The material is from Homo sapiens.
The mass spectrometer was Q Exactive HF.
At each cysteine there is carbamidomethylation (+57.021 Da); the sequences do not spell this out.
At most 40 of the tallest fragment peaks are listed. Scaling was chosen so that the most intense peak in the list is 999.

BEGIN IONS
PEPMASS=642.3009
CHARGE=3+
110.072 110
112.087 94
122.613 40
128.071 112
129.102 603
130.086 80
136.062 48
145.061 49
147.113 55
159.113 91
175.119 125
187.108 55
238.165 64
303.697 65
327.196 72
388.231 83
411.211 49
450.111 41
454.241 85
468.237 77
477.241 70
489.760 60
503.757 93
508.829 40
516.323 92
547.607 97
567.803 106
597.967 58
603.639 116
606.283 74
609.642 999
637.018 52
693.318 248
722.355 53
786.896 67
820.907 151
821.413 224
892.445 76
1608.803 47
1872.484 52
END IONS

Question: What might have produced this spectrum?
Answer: SVS[Phospho]KEREHAKSESSQR
ID confidence: 0.98

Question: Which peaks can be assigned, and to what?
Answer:
175.119,y1
477.241,y4
606.283,y5
693.318,y6
821.413,y7
411.211,y7++
892.445,y8
722.355,y12++
187.108,b2
820.907,y14-H3PO4++
468.237,b8-H3PO4++
503.757,b9-H3PO4++
567.803,b10-H3PO4++
159.113,a2
609.642,p-H3PO4+++
110.072,Imm-H
112.087,Imm-R-NH3